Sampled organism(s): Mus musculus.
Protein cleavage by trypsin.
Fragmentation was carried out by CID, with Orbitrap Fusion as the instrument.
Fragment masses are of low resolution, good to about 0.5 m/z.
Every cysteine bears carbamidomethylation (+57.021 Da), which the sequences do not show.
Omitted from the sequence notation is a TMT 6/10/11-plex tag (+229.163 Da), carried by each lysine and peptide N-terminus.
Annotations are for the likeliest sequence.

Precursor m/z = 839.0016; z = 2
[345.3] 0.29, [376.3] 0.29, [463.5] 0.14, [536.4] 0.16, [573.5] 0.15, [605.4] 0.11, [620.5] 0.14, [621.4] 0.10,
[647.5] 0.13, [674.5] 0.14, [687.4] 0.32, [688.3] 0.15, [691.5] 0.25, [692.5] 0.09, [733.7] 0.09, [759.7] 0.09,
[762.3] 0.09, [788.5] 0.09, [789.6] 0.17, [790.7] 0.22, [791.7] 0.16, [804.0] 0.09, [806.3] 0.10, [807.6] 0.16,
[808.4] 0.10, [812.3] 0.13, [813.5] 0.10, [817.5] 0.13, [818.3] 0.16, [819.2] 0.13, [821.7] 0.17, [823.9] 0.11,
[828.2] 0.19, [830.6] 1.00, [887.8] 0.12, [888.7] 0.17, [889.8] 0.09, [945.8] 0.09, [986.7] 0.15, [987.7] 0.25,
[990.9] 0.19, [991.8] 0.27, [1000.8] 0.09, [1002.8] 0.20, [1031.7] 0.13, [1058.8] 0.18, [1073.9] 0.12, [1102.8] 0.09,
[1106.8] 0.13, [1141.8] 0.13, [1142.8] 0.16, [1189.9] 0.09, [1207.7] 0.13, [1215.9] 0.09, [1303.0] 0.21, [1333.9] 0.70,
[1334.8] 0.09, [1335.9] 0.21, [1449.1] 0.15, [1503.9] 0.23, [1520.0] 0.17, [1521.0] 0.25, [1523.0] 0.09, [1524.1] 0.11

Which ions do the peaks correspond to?
376.3 -> y1 +K | 620.5 -> y3 +ML | 691.5 -> y4 +A | 790.7 -> y5 +V | 990.9 -> y7 +TV | 687.4 -> b4 | 788.5 -> b5 +T | 986.7 -> b7 +VV | 674.5 -> y4-NH3 | 688.3 -> b4 13C | 692.5 -> y4 13C

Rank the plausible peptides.
IQTDTVVAMLK
Probability: 99%

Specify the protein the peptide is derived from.
Porphobilinogen deaminase (Hmbs, P22907), residues 33 to 43.

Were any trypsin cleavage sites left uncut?
No missed cleavages.

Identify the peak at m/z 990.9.
The peak at m/z 990.9 is the ion y7, which here means the last 7 residues (TVVAMLK), charge 1+.

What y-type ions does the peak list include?
y1, y3, y4, y5 and y7.